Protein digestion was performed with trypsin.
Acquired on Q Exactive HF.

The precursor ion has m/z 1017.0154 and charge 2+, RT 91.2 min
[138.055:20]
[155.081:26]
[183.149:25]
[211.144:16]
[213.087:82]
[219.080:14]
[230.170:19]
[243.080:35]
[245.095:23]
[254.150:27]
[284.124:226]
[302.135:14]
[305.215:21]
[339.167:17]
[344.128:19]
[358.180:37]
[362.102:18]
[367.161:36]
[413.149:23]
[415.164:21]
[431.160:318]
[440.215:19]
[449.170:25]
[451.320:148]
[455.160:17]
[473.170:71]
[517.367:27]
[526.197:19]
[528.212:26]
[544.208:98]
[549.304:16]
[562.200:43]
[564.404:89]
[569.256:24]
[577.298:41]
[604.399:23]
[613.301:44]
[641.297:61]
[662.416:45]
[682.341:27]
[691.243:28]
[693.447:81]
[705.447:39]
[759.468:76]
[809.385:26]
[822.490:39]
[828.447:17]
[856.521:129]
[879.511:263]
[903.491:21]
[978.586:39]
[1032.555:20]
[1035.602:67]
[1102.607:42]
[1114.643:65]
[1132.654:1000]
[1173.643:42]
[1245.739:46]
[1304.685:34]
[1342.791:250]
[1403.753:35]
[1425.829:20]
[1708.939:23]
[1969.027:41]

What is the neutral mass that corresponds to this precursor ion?
2032.016 Da, where the mass equals 2 times (m/z − 1.00728).

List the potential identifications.
(ac)-SMPDAM(ox)PLPGVGEELK(tmtpro)
Conf.: secure

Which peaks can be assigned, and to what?
int(PG)	155.08
int(PL-CO)	183.15
int(PL)	211.14
int(PD)	213.09
int(AM(ox))	219.08
b2-H2O	243.08
int(M(ox)P)	245.10
int(PGV)	254.15
int(PDA)	284.12
cleaved tag	305.22
int(MPD)	344.13
int(M(ox)PL)	358.18
int(MPDA)	415.16
int(PDAM(ox))	431.16
int(PGVGE)	440.22
y1	451.32
b4-H2O	455.16
b4	473.17
b5-H2O	526.20
int(PDAM(ox)P)	528.21
b5	544.21
y2	564.40
int(PGVGEE)	569.26
int(PDAM(ox)PL)	641.30
b6	691.24
y3	693.45
y4	822.49
y5	879.51
y6	978.59
y7	1035.60
y8-H2O	1114.64
y8	1132.65
y9	1245.74
y10	1342.79
y11-CH4SO	1425.83
y14-CH4SO	1708.94
Likely co-fragmented peptide: (tmtpro)-VISPTGNEAMVPSVC(cam)FTVPPPNK(tmtpro), charge 3, m/z 1017.22; its peaks: b2 517.37, b3 604.40, y3 662.42, y4 759.47, y5 856.52, b8 1102.61, b9 1173.64, b10 1304.69, b11 1403.75